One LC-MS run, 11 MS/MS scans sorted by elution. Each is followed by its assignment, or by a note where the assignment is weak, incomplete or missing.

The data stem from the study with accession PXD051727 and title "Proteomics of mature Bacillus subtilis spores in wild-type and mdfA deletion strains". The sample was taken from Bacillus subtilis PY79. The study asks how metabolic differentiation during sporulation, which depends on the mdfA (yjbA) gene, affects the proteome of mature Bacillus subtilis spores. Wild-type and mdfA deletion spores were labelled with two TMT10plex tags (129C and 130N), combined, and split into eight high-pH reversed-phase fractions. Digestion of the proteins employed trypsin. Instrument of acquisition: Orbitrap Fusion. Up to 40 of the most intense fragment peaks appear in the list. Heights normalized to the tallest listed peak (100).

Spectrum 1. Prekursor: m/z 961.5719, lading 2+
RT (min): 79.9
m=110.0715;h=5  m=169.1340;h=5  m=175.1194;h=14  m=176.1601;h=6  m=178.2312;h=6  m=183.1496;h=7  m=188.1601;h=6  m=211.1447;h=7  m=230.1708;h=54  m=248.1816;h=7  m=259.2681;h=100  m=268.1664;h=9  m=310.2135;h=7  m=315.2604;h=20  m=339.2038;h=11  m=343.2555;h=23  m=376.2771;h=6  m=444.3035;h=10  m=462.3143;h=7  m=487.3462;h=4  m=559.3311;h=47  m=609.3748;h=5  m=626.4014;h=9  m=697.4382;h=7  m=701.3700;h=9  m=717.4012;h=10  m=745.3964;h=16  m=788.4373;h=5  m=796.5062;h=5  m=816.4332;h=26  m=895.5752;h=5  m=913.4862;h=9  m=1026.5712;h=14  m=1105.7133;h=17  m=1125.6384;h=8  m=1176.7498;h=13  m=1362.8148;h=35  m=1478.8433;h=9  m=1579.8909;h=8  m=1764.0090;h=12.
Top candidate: [+229.1629]-LTN[+0.9840]GEAPIVVAPVAAIR picked at isotope +1 (highly likely)
PTMs: a TMT 6/10/11-plex tag on the N-terminus and deamidation on N3 | Calculated mass: 1920.1247 Da | Backbone bonds with an ion: 11 of 16
Assignments: 175.1194 -> y1 | 626.4014 -> y6 | 697.4382 -> y7 | 796.5062 -> y8 | 895.5752 -> y9 | 1105.7133 -> y11 | 1176.7498 -> y12 | 1362.8148 -> y14 | 343.2555 -> b1 | 444.3035 -> b2 | 559.3311 -> b3 | 745.3964 -> b5 | 816.4332 -> b6 | 913.4862 -> b7 | 1026.5712 -> b8 | 1125.6384 -> b9 | 609.3748 -> y6-17 | 315.2604 -> a1 | 717.4012 -> a5 | 788.4373 -> a6 | 183.1496 -> internal PI-28 | 211.1447 -> internal PI | 268.1664 -> internal VAP | 310.2135 -> internal PIV | 339.2038 -> internal APVA | 230.1708 -> whole tag

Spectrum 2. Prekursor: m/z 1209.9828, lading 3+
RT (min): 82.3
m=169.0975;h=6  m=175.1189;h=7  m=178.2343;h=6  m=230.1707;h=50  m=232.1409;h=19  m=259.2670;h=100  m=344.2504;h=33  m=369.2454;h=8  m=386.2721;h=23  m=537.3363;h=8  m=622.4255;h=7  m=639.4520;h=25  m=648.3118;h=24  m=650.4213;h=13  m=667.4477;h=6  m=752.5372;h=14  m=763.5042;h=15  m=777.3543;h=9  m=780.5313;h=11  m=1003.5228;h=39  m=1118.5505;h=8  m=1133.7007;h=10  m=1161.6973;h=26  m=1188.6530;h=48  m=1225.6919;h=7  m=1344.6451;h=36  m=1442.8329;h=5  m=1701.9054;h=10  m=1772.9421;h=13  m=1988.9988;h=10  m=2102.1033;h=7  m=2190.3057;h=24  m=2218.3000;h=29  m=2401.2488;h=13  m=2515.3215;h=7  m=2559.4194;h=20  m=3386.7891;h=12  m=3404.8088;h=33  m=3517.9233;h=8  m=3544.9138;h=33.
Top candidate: [+229.1629]-RPAILPM[+15.9949]SNPTTLSEAK[+229.1629]PEDLIEWTEGR picked at isotope +2 (almost certain)
PTMs: a TMT 6/10/11-plex tag on the N-terminus, oxidation on M7 and a TMT 6/10/11-plex tag on K17 | Calculated mass: 3624.9227 Da | Backbone bonds with an ion: 14 of 27
Assignments: 175.1189 -> y1 | 232.1409 -> y2 | 648.3118 -> y5 | 777.3543 -> y6 | 1003.5228 -> y8 | 1118.5505 -> y9 | 1344.6451 -> y11 | 1701.9054 -> y12 | 1772.9421 -> y13 | 2102.1033 -> y16 | 2401.2488 -> y19 | 386.2721 -> b1 | 667.4477 -> b4 | 780.5313 -> b5 | 1225.6919 -> b9 | 537.3363 -> b3-17 | 650.4213 -> b4-17 | 763.5042 -> b5-17 | 1161.6973 -> b9-64 | 2218.3000 -> b17-64 | 2559.4194 -> b20-64 | 639.4520 -> a4 | 752.5372 -> a5 | 230.1707 -> whole tag

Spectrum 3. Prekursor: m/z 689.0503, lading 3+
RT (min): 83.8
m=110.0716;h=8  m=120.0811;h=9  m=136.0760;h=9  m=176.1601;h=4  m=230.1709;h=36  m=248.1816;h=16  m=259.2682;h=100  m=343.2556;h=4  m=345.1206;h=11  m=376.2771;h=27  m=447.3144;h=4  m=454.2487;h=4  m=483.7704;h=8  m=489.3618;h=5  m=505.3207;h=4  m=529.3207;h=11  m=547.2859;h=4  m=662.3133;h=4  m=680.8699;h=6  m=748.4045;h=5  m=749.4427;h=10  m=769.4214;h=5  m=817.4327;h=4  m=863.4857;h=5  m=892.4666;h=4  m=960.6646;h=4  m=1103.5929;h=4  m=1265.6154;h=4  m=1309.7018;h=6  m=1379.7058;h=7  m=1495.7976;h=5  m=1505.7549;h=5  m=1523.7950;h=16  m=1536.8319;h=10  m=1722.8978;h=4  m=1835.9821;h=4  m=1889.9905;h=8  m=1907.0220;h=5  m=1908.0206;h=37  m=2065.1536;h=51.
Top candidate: [+229.1629]-IADINPEC[+57.0215]EVIALK[+229.1629] + a sodium ion in place of a proton (+21.982 Da) (site open) (about even)
Assignments: 376.2771 -> y1 | 489.3618 -> y2 | 1309.7018 -> y9 | 1536.8319 -> y11 | 1722.8978 -> y13 | 343.2556 -> b1 | 529.3207 -> b3 | 1505.7549 -> b11 | 817.4327 -> y12-18(2+) | 2065.1536 -> p | 230.1709 -> whole tag

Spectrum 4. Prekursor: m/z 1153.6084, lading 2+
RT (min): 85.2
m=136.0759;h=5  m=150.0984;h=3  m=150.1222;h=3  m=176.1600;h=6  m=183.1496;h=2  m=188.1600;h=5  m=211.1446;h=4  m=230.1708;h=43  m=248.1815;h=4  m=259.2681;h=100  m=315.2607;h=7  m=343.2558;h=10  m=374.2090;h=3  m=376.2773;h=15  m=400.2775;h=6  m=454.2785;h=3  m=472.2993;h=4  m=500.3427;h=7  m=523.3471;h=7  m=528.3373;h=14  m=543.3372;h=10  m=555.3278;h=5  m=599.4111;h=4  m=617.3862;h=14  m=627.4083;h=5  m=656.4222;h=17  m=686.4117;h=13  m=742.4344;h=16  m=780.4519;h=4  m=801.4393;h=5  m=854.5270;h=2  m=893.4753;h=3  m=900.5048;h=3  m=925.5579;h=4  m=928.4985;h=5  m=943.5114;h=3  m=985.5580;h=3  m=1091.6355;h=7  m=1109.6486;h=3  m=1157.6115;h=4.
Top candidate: [+229.1629]-LGQVN[+0.9840]GETQYALDYFK[+229.1629] picked at isotope +1 (highly likely)
PTMs: a TMT 6/10/11-plex tag on the N-terminus, deamidation on N5 and a TMT 6/10/11-plex tag on K16 | Calculated mass: 2304.2044 Da | Backbone bonds with an ion: 12 of 15
Assignments: 376.2773 -> y1 | 523.3471 -> y2 | 686.4117 -> y3 | 801.4393 -> y4 | 985.5580 -> y6 | 343.2558 -> b1 | 400.2775 -> b2 | 528.3373 -> b3 | 627.4083 -> b4 | 742.4344 -> b5 | 928.4985 -> b7 | 1157.6115 -> b9 | 315.2607 -> a1 | 500.3427 -> a3 | 599.4111 -> a4 | 900.5048 -> a7 | 136.0759 -> imm(Y) | 230.1708 -> whole tag

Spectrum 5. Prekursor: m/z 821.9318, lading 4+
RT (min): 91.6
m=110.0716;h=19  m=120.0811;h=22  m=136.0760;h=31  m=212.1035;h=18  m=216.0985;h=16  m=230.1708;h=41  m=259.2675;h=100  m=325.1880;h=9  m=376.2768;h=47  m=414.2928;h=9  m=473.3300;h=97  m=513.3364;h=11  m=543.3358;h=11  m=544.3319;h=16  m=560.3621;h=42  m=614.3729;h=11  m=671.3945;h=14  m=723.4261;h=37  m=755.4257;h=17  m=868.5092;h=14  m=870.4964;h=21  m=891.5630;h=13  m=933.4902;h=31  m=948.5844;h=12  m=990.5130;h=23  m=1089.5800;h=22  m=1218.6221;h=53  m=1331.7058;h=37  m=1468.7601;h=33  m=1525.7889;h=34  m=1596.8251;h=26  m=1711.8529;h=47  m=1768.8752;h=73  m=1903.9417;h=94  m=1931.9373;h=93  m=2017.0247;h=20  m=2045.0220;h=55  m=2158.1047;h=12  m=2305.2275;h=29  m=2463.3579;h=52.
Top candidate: [+229.1629]-AIEAGFDGVEIHGAN[+0.9840]GYLIQQFYSPK[+229.1629] picked at isotope +1 (highly likely)
PTMs: a TMT 6/10/11-plex tag on the N-terminus, deamidation on N15 and a TMT 6/10/11-plex tag on K26 | Calculated mass: 3282.6967 Da | Backbone bonds with an ion: 22 of 25
Assignments: 376.2768 -> y1 | 473.3300 -> y2 | 560.3621 -> y3 | 723.4261 -> y4 | 870.4964 -> y5 | 414.2928 -> b2 | 543.3358 -> b3 | 614.3729 -> b4 | 671.3945 -> b5 | 933.4902 -> b7 | 990.5130 -> b8 | 1089.5800 -> b9 | 1218.6221 -> b10 | 1331.7058 -> b11 | 1468.7601 -> b12 | 1525.7889 -> b13 | 1596.8251 -> b14 | 1711.8529 -> b15 | 1768.8752 -> b16 | 1931.9373 -> b17 | 2045.0220 -> b18 | 2158.1047 -> b19 | 1903.9417 -> a17 | 2017.0247 -> a18 | 110.0716 -> imm(H) | 120.0811 -> imm(F) | 136.0760 -> imm(Y) | 230.1708 -> whole tag

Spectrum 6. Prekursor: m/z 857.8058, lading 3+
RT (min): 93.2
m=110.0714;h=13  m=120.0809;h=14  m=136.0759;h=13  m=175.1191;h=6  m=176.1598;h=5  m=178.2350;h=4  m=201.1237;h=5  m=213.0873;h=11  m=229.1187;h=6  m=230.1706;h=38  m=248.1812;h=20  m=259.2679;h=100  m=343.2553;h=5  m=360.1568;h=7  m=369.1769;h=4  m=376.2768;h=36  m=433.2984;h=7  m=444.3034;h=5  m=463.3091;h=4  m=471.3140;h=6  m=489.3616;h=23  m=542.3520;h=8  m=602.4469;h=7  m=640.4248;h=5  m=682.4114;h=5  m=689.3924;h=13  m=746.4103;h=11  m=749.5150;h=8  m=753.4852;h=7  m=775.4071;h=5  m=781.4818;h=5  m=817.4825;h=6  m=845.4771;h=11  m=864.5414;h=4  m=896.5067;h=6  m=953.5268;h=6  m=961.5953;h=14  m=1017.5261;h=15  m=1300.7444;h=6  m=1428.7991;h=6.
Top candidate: [+229.1629]-LQAM[+15.9949]GVDGIVTDYPDFIIK[+229.1629] picked at isotope +2 (almost certain)
PTMs: a TMT 6/10/11-plex tag on the N-terminus, oxidation on M4 and a TMT 6/10/11-plex tag on K19 | Calculated mass: 2568.3915 Da | Backbone bonds with an ion: 13 of 18
Assignments: 376.2768 -> y1 | 489.3616 -> y2 | 602.4469 -> y3 | 749.5150 -> y4 | 864.5414 -> y5 | 961.5953 -> y6 | 343.2553 -> b1 | 471.3140 -> b2 | 542.3520 -> b3 | 689.3924 -> b4 | 746.4103 -> b5 | 845.4771 -> b6 | 1017.5261 -> b8 | 682.4114 -> b5-64 | 781.4818 -> b6-64 | 896.5067 -> b7-64 | 953.5268 -> b8-64 | 817.4825 -> a6 | 360.1568 -> internal PDF | 120.0809 -> imm(F) | 136.0759 -> imm(Y) | 230.1706 -> whole tag

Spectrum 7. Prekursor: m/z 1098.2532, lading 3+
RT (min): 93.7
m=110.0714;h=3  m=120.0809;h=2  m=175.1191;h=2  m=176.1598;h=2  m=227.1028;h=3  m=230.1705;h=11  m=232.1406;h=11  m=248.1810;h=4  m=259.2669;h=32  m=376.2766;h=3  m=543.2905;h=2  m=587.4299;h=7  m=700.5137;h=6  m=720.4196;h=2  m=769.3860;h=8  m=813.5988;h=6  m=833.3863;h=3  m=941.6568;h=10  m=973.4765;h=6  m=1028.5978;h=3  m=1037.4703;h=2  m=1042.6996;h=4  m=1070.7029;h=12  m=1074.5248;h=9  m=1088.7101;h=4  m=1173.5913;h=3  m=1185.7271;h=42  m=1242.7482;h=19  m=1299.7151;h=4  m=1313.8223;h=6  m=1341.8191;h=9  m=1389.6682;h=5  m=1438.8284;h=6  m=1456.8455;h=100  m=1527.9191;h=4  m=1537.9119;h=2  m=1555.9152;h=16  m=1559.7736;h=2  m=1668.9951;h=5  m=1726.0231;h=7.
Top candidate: [+229.1629]-K[+229.1629]LLQEN[+0.9840]GVDVIGISEVTGFPEIM[+15.9949]DGR picked at isotope +1 (highly likely)
PTMs: a TMT 6/10/11-plex tag on the N-terminus, a TMT 6/10/11-plex tag on K1, deamidation on N6 and oxidation on M23 | Calculated mass: 3290.7474 Da | Backbone bonds with an ion: 16 of 25
Assignments: 175.1191 -> y1 | 232.1406 -> y2 | 833.3863 -> y7 | 1037.4703 -> y9 | 587.4299 -> b1 | 700.5137 -> b2 | 813.5988 -> b3 | 941.6568 -> b4 | 1070.7029 -> b5 | 1185.7271 -> b6 | 1242.7482 -> b7 | 1341.8191 -> b8 | 1456.8455 -> b9 | 1555.9152 -> b10 | 1668.9951 -> b11 | 1726.0231 -> b12 | 543.2905 -> y5-64 | 769.3860 -> y7-64 | 973.4765 -> y9-64 | 1074.5248 -> y10-64 | 1173.5913 -> y11-64 | 1389.6682 -> y13-64 | 1559.7736 -> y15-64 | 1438.8284 -> b9-18 | 720.4196 -> b9-17(2+) | 1537.9119 -> b10-18 | 1042.6996 -> a5 | 1313.8223 -> a8 | 1527.9191 -> a10 | 227.1028 -> internal PE | 120.0809 -> imm(F) | 230.1705 -> whole tag

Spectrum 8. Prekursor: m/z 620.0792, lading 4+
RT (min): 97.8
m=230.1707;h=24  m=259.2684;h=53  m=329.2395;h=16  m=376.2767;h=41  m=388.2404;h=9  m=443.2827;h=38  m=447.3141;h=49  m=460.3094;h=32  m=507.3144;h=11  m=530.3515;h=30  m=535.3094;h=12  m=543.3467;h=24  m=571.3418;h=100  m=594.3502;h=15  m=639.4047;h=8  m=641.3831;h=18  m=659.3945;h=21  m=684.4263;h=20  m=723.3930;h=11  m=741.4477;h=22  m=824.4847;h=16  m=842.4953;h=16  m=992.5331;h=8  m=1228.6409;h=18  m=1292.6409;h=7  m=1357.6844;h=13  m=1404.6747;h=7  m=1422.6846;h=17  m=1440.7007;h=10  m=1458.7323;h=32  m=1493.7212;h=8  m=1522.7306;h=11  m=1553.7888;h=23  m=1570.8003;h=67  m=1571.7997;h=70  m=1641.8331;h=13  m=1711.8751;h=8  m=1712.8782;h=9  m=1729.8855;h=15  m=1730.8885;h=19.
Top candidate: [+229.1629]-VNQIGTLTETFDAIEM[+15.9949]AK[+229.1629] plus a sodium ion in place of a proton (+21.982 Da), site not determined (highly likely)
Assignments: 376.2767 -> y1 | 447.3141 -> y2 | 594.3502 -> y3 | 723.3930 -> y4 | 1522.7306 -> y11 | 329.2395 -> b1 | 443.2827 -> b2 | 571.3418 -> b3 | 684.4263 -> b4 | 741.4477 -> b5 | 842.4953 -> b6 | 1570.8003 -> b12 | 1641.8331 -> b13 | 530.3515 -> y3-64 | 659.3945 -> y4-64 | 1357.6844 -> y10-64 | 1458.7323 -> y11-64 | 1729.8855 -> y14-64 | 824.4847 -> b6-18 | 543.3467 -> a3 | 230.1707 -> whole tag | 1571.7997 -> b12+i | 1730.8885 -> y14-64+i

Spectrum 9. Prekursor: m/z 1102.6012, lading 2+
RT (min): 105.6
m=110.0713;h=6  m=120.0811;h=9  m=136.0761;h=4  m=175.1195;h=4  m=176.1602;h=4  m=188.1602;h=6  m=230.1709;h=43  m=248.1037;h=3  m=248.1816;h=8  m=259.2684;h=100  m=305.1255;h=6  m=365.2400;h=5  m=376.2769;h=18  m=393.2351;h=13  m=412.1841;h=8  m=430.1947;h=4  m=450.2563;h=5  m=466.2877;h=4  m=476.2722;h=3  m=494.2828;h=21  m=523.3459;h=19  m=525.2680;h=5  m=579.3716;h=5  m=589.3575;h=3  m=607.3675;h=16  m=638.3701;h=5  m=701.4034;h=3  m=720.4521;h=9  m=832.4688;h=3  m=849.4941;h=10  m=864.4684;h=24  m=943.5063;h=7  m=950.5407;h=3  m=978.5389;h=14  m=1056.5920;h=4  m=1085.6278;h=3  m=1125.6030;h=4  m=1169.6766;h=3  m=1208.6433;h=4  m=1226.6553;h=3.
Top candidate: [+229.1629]-YTIIEEFTLPEDFK[+229.1629] picked at isotope +1 (almost certain)
PTMs: a TMT 6/10/11-plex tag on the N-terminus and a TMT 6/10/11-plex tag on K14 | Calculated mass: 2202.1866 Da | Backbone bonds with an ion: 12 of 13
Assignments: 376.2769 -> y1 | 523.3459 -> y2 | 638.3701 -> y3 | 864.4684 -> y5 | 393.2351 -> b1 | 494.2828 -> b2 | 607.3675 -> b3 | 720.4521 -> b4 | 849.4941 -> b5 | 978.5389 -> b6 | 1125.6030 -> b7 | 1226.6553 -> b8 | 476.2722 -> b2-18 | 589.3575 -> b3-18 | 1208.6433 -> b8-18 | 365.2400 -> a1 | 466.2877 -> a2 | 579.3716 -> a3 | 950.5407 -> a6 | 120.0811 -> imm(F) | 136.0761 -> imm(Y) | 230.1709 -> whole tag

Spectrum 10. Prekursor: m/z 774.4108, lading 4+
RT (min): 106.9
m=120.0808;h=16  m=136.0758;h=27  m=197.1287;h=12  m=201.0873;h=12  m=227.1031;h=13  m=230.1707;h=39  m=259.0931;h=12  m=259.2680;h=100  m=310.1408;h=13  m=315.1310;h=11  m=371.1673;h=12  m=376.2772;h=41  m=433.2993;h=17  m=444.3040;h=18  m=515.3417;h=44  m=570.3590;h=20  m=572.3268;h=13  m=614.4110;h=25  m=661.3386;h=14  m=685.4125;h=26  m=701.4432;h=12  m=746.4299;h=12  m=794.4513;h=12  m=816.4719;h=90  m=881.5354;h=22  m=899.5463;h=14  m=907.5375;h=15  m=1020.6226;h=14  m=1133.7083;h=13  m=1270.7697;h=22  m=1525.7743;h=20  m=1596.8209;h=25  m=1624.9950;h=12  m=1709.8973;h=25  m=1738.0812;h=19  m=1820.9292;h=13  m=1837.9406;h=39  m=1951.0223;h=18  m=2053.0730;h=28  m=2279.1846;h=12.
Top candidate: no confident match

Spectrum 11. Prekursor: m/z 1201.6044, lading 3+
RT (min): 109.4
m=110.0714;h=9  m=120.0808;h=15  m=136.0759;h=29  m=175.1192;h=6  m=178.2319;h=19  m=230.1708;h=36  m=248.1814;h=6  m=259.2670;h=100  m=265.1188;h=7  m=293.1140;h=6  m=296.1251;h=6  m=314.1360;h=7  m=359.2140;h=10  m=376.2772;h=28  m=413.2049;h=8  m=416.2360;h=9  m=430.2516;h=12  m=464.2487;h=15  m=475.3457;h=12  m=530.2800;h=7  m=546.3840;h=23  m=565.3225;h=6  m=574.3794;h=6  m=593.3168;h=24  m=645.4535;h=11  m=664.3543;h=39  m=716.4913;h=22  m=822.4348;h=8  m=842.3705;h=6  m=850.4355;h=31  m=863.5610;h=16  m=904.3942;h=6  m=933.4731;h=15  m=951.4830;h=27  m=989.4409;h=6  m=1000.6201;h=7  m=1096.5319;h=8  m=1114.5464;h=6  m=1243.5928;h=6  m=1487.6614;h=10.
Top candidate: [+229.1629]-EAYAWTYEEDFYVPSEVYEHFAVAVK[+229.1629] picked at isotope +2 (highly likely)
PTMs: a TMT 6/10/11-plex tag on the N-terminus and a TMT 6/10/11-plex tag on K26 | Calculated mass: 3599.7542 Da | Backbone bonds with an ion: 16 of 25
Assignments: 376.2772 -> y1 | 475.3457 -> y2 | 546.3840 -> y3 | 645.4535 -> y4 | 716.4913 -> y5 | 863.5610 -> y6 | 1000.6201 -> y7 | 359.2140 -> b1 | 430.2516 -> b2 | 593.3168 -> b3 | 664.3543 -> b4 | 850.4355 -> b5 | 951.4830 -> b6 | 1114.5464 -> b7 | 1243.5928 -> b8 | 1487.6614 -> b10 | 933.4731 -> b6-18 | 1096.5319 -> b7-18 | 565.3225 -> a3 | 822.4348 -> a5 | 265.1188 -> internal TY | 293.1140 -> internal YE | 296.1251 -> internal PSE-18 | 314.1360 -> internal PSE | 413.2049 -> internal VPSE | 110.0714 -> imm(H) | 120.0808 -> imm(F) | 136.0759 -> imm(Y) | 230.1708 -> whole tag